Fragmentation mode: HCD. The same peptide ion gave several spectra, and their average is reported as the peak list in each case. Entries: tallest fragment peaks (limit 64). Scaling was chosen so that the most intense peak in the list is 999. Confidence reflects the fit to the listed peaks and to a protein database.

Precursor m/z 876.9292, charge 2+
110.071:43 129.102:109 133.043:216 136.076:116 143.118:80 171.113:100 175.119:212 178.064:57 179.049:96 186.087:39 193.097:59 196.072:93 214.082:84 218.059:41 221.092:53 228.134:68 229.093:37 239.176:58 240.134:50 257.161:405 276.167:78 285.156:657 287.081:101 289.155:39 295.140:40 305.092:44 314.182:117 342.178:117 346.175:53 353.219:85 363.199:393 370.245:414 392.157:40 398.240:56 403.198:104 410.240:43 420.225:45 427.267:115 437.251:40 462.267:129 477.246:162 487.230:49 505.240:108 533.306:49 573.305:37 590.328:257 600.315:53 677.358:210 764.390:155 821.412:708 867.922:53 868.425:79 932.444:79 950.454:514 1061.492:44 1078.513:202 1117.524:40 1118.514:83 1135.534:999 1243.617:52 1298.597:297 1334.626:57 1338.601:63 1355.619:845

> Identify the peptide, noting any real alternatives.
#1 IGGGIGYGQEGSSGAVSTR: confident

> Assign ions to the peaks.
136.076: immonium Y
143.118: a2
171.113: b2
175.119: y1
186.087: int(GQ)
193.097: int(GY-28)
221.092: int(GY)
228.134: b3
257.161: a4
276.167: y2
285.156: b4
346.175: y3-17
363.199: y3
370.245: a5
398.240: b5
437.251: b6-18
462.267: y4
533.306: y5
573.305: y6-17
590.328: y6
600.315: b7-18
677.358: y7
764.390: y8
821.412: y9
867.922: parent-18(2+)
868.425: parent-18(2+) 13C
932.444: b10
950.454: y10
1061.492: y11-17
1078.513: y11
1117.524: y12-18
1118.514: y12-17
1135.534: y12
1298.597: y13
1338.601: y14-17
1355.619: y14

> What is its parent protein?
Keratin-associated protein 1-1 (KRTAP1-1, Q07627), residues 97 to 115; the same sequence is also encoded elsewhere (other genes: 1).

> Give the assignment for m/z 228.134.
Ion b3 is the peak at m/z 228.134: the first 3 residues (IGG), charge 1+.

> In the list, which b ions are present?
b2, b3, b4, b5 and b10.

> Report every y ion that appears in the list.
y1, y2, y3, y4, y5, y6, y7, y8, y9, y10, y11, y12, y13 and y14.